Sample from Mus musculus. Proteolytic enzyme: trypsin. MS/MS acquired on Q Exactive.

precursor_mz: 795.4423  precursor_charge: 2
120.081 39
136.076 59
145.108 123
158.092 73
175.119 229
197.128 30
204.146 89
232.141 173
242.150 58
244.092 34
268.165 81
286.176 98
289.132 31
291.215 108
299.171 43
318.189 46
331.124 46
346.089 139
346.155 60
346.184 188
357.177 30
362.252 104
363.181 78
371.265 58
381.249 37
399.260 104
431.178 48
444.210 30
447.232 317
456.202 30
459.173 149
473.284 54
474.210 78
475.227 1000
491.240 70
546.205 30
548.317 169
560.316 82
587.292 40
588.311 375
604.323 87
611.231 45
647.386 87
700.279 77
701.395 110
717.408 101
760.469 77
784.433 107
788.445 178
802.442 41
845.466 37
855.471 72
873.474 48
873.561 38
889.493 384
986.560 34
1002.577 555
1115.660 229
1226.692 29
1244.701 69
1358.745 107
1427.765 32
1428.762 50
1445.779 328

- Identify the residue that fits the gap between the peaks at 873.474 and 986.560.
  The gap amounts to 113.086; the matching residue is leucine or isoleucine (L/I) at residue mass 113.084.

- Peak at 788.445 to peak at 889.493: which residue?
  The residue matching the gap of 101.048 is threonine (T), residue mass 101.048.

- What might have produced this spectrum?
  (itraq4)-SNEILTAIIQGMR
Certainty: high, 99%

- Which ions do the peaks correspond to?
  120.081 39 [?]
136.076 59 [?]
145.108 123 [cleaved tag]
158.092 73 [y1-NH3]
175.119 229 [y1]
197.128 30 [?]
204.146 89 [a1]
232.141 173 [b1]
242.150 58 [internal IQ]
244.092 34 [internal NE]
268.165 81 [internal LTA-H2O]
286.176 98 [internal LTA]
289.132 31 [y2-NH3]
291.215 108 [?]
299.171 43 [internal IQG]
318.189 46 [a2]
331.124 46 [?]
346.089 139 [?]
346.155 60 [y3-NH3]
346.184 188 [b2]
357.177 30 [internal NEI]
362.252 104 [?]
363.181 78 [y3]
371.265 58 [?]
381.249 37 [?]
399.260 104 [internal ILTA]
431.178 48 [?]
444.210 30 [?]
447.232 317 [a3]
456.202 30 [?]
459.173 149 [?]
473.284 54 [?]
474.210 78 [y4-NH3]
475.227 1000 [b3]
491.240 70 [y4]
546.205 30 [?]
548.317 169 [?]
560.316 82 [a4]
587.292 40 [y5-NH3]
588.311 375 [b4]
604.323 87 [y5]
611.231 45 [?]
647.386 87 [?]
700.279 77 [?]
701.395 110 [b5]
717.408 101 [y6]
760.469 77 [?]
784.433 107 [b6-H2O]
788.445 178 [y7]
802.442 41 [b6]
845.466 37 [?]
855.471 72 [b7-H2O]
873.474 48 [b7]
873.561 38 [?]
889.493 384 [y8]
986.560 34 [b8]
1002.577 555 [y9]
1115.660 229 [y10]
1226.692 29 [y11-H2O]
1244.701 69 [y11]
1358.745 107 [y12]
1427.765 32 [?]
1428.762 50 [?]
1445.779 328 [?]

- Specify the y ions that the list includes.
  y1, y3, y4, y5, y6, y7, y8, y9, y10, y11 and y12.

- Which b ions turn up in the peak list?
  b1, b2, b3, b4, b5, b6, b7 and b8.